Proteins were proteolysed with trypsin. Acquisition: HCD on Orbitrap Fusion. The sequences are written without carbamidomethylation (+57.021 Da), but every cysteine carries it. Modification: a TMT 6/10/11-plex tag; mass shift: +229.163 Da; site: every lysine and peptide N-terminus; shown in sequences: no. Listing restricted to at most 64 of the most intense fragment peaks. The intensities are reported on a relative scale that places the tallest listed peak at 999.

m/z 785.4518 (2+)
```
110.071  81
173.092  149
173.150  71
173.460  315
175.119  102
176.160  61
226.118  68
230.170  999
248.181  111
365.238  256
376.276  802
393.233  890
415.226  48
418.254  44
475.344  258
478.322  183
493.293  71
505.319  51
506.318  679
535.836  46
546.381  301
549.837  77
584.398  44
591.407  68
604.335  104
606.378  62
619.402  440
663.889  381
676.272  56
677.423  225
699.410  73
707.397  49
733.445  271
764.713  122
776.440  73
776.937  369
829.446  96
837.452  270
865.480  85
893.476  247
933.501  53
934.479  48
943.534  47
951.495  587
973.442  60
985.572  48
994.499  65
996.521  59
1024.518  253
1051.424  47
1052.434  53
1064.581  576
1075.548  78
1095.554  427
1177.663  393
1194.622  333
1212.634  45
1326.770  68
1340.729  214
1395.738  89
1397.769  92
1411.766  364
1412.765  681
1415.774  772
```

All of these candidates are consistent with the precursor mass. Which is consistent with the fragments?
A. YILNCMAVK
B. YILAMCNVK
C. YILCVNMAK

A (YILNCMAVK).

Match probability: 99%
Fragment matches: 230.170 -> whole tag; 365.238 -> a1; 376.276 -> y1; 393.233 -> b1; 475.344 -> y2; 478.322 -> a2; 506.318 -> b2; 546.381 -> y3; 591.407 -> a3; 619.402 -> b3; 677.423 -> y4; 733.445 -> b4; 776.440 -> precursor-H2O^2; 776.937 -> precursor-NH3^2; 837.452 -> y5; 865.480 -> a5; 893.476 -> b5; 951.495 -> y6; 996.521 -> a6; 1024.518 -> b6; 1064.581 -> y7; 1095.554 -> b7; 1177.663 -> y8; 1194.622 -> b8